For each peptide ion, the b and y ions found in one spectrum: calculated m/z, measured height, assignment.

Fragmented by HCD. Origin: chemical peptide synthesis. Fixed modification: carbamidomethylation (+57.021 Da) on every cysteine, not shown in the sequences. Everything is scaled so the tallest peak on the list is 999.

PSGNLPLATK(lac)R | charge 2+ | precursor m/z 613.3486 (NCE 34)
175.119	137	y1
185.092	183	b2
242.114	32	b3
356.156	238	b4
375.235	8	y2
379.232	31	y6^2+
469.241	100	b5
476.283	53	y3
547.320	76	y4
566.293	11	b6
660.404	63	y5
757.457	999	y6
870.541	84	y7
984.584	40	y8
1041.605	133	y9
1128.637	227	y10

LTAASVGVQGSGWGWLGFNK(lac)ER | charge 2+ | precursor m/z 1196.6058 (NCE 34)
175.119	999	y1
215.139	177	b2
286.176	234	b3
304.162	277	y2
618.321	306	y4
822.410	736	y6
935.495	583	y7
1178.595	664	y9
1364.675	285	y10
1421.696	480	y11
1508.728	372	y12
1565.750	983	y13
1693.808	616	y14
1849.898	669	y16

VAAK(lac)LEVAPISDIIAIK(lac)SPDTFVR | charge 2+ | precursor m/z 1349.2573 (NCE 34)
171.113	298	b2
175.119	763	y1
242.150	235	b3
442.266	604	b4
522.303	999	y4
555.350	178	b5
684.393	533	b6
734.383	475	y6
783.461	233	b7
821.415	595	y7
1021.531	698	y8
1134.615	168	y9
1205.652	397	y10
1318.737	219	y11
1431.821	275	y12
1844.016	682	y16
1915.053	196	y17

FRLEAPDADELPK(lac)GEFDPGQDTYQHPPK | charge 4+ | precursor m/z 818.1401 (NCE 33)
147.113	357	y1
244.166	202	y2
341.218	780	y3
385.203	50	y6^2+
478.277	88	y4
508.246	114	b9^2+
546.303	131	b4
572.767	120	b10^2+
617.341	435	b5
629.309	45	b11^2+
634.307	424	y11^2+
671.650	107	y17^3+
769.399	81	y6
814.380	58	y21^3+
829.420	317	b7
858.387	69	y15^2+
870.447	96	y7
900.457	85	b8
985.474	117	y8
1006.971	478	y17^2+
1015.484	524	b9
1113.532	50	y9
1144.527	999	b10
1257.611	411	b11
1267.607	546	y11

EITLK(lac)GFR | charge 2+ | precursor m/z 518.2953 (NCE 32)
175.119	210	y1
243.134	173	b2
290.166	76	y4^2+
322.187	61	y2
344.182	80	b3
346.708	101	y5^2+
379.209	889	y3
397.232	80	y6^2+
431.239	4	b7^2+
453.774	6	y7^2+
457.266	8	b4
579.325	869	y4
657.382	11	b5
692.409	410	y5
793.457	999	y6
861.472	2	b7
906.541	15	y7

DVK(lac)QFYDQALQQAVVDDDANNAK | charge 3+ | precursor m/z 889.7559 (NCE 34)
147.113	250	y1
215.103	155	b2
218.150	215	y2
332.193	181	y3
415.219	618	b3
446.236	141	y4
484.722	147	b7^2+
517.273	383	y5
543.277	211	b4
548.751	72	b8^2+
584.269	86	b9^2+
632.300	361	y6
690.346	436	b5
747.327	320	y7
853.409	104	b6
862.354	606	y8
961.422	999	y9
1060.491	662	y10
1096.495	111	b8
1131.528	333	y11
1167.532	279	b9
1168.537	235	b20^2+
1225.559	86	b21^2+
1259.586	174	y12
1387.645	93	y13

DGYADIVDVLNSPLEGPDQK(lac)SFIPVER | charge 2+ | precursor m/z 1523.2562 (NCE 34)
175.119	183	y1
336.119	160	b3
407.156	135	b4
500.283	999	y4
522.183	280	b5
635.267	194	b6
849.362	108	b8
1444.743	143	y12

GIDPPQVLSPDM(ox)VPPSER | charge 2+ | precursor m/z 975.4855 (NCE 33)
175.119	999	y1
286.140	116	b3
488.246	107	y4
585.299	648	y5
707.372	135	b7
832.919	593	y15^2+
1043.483	368	y9
1130.515	249	y10
1243.599	410	y11